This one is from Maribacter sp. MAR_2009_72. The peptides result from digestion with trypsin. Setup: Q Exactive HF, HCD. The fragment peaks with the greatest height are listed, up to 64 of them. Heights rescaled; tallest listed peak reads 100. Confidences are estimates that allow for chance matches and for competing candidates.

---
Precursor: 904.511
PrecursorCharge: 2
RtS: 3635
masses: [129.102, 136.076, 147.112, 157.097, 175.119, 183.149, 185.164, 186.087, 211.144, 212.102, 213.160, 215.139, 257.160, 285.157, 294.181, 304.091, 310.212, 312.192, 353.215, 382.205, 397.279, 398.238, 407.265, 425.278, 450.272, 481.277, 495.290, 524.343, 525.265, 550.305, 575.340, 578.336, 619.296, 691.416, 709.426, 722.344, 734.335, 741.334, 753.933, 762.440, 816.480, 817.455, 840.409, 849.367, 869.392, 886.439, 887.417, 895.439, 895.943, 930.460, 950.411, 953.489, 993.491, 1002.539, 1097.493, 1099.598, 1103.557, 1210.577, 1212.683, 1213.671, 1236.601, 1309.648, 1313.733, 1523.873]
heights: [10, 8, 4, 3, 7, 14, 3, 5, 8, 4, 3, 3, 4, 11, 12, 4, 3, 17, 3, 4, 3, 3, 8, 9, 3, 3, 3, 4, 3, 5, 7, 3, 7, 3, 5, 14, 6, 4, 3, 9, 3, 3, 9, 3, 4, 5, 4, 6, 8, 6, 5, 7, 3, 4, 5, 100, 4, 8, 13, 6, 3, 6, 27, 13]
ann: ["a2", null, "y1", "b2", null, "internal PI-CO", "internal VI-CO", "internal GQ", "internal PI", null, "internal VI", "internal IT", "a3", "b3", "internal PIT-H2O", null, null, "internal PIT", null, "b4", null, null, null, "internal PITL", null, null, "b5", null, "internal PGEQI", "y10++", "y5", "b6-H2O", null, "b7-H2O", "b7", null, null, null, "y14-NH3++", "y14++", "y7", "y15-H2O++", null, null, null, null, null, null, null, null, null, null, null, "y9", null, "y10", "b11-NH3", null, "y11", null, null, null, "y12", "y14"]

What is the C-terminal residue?
That is lysine (K).

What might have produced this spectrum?
#1 VGQPITLPGEQISEVIK	99%

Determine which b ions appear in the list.
b2, b3, b4, b5 and b7.

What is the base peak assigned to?
The peak at m/z 1099.598 is assigned to y10, which represents the last 10 residues (PGEQISEVIK), charge 1+.

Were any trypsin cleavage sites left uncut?
No, none.

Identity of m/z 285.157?
The peak at m/z 285.157 belongs to b3, i.e. the first 3 residues (VGQ), charge 1+.